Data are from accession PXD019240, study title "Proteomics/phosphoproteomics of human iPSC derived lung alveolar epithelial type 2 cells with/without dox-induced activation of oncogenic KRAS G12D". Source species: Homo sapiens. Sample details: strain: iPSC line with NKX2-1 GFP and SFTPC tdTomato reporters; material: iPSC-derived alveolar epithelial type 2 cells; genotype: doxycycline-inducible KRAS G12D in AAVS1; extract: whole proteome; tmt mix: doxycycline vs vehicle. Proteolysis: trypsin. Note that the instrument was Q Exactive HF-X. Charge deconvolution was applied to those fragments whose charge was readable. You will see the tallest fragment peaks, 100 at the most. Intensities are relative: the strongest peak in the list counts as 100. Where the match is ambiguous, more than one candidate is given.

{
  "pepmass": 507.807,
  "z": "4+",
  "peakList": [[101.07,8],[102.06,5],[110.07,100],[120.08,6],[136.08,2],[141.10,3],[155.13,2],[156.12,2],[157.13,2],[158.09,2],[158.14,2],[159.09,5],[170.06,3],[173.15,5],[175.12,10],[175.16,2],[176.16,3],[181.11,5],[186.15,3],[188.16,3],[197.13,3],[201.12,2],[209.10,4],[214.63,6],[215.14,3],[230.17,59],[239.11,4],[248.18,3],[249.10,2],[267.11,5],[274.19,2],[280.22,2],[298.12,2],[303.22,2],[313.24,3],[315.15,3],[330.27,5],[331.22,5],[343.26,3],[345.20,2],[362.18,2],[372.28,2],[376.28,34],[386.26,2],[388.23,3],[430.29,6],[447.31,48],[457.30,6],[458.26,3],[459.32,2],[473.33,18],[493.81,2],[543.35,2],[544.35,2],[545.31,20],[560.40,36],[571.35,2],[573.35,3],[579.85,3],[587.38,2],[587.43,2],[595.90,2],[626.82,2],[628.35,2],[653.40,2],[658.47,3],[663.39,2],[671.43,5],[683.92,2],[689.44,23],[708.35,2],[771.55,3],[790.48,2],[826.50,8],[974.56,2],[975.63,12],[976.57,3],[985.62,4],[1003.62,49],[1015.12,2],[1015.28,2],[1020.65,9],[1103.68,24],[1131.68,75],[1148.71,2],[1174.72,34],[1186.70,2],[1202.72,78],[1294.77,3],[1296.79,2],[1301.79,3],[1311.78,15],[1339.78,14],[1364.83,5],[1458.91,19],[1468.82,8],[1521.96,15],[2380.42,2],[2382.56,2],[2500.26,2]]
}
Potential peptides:
1) [TMT6plex]-TVDTK[TMT6plex]QAHELAK[TMT6plex] (confidence 99%)
Molecular formula: C81[13C]12H157N20[15N]3O26
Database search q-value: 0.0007
Taxon: Homo sapiens
Fragment matches:
immonium Q: 101.07
immonium E: 102.06
immonium H: 110.07
int(AH-28): 181.11
int(AH): 209.10
cleaved tag: 230.17
int(HE-28): 239.11
int(HE-18): 249.10
int(HE): 267.11
a1: 303.22
b1: 331.22
y1: 376.28
b2: 430.29
y2: 447.31
int(TK[TMT6plex]): 459.32
b3: 545.31
y3: 560.40
int(TK[TMT6plex]Q): 587.38
b4-18: 628.35
y4-18: 671.43
y4: 689.44
y5: 826.50
a5: 975.63
b5-18: 985.62
b5: 1003.62
a6: 1103.68
b6: 1131.68
a7: 1174.72
b7: 1202.72
a8: 1311.78
b8: 1339.78
b9: 1468.82